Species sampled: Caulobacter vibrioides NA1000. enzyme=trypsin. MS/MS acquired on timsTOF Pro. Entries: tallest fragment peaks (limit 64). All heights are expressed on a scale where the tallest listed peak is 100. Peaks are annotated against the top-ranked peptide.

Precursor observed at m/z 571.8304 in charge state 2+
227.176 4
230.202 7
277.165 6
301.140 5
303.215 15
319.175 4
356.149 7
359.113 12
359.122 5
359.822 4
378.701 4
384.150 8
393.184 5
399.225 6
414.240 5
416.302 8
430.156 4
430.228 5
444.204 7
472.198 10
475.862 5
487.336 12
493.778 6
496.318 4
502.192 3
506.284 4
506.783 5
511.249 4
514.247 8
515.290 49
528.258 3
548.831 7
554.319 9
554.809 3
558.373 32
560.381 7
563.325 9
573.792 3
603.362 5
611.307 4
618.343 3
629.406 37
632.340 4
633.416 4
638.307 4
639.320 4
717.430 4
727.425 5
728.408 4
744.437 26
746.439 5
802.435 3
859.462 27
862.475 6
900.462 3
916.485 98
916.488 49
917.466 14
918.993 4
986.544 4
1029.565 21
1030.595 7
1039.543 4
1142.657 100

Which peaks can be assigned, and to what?
303.22 = y2+ | 416.30 = y3+ | 487.34 = y4+ | 558.37 = y5+ | 629.41 = y6+ | 744.44 = y7+ | 859.46 = y8+ | 430.23 = y8++ | 916.49 = y9+ | 1029.57 = y10+ | 515.29 = y10++ | 227.18 = b2+ | 399.23 = b4+ | 514.25 = b5+ | 506.28 = y10-H2O++ | 506.78 = y10-NH3++ | 638.31 = b7-H2O+ | 563.33 = p-NH3++ | 1142.66 = p+ | 359.12 = GDDA internal

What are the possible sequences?
LLGDDAAALKR
Confidence in the match: high

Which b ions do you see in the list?
b2, b4 and b5.